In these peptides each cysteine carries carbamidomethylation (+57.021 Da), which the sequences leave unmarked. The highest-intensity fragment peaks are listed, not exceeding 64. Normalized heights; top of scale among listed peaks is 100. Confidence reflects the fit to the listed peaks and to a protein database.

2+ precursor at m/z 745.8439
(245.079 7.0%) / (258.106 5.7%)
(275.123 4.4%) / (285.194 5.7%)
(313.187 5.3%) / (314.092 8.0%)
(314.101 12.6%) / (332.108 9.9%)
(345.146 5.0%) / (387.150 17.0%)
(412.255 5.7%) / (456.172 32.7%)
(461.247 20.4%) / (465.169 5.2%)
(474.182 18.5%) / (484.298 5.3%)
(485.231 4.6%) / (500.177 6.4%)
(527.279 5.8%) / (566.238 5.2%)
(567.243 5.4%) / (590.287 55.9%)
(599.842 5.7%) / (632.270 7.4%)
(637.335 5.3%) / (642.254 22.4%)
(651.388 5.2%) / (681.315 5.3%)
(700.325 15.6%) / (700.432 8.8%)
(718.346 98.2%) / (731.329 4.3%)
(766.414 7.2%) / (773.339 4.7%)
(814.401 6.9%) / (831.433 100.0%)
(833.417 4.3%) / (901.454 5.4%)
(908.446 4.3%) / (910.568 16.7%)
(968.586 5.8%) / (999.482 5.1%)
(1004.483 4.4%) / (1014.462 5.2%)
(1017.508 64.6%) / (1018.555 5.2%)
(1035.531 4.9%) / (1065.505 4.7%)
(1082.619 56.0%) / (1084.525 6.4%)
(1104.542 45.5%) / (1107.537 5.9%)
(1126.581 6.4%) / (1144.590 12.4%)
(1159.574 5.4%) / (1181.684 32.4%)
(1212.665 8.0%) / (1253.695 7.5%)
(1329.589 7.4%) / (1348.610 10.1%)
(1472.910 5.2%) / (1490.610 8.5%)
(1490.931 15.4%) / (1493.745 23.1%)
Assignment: no peptide assigned

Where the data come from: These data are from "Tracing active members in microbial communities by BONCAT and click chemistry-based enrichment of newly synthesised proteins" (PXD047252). The study's record names Saccharomyces cerevisiae and Escherichia coli str. K-12 substr. W3110. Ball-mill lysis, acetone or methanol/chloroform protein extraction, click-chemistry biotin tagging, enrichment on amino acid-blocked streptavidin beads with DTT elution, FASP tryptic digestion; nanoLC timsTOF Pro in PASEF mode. Sample conditions: extract: newly synthesised protein eluate (amino acid-blocked streptavidin beads). Protease used: trypsin. The experiment used Bruker Daltonics timsTOF series as its mass spectrometer.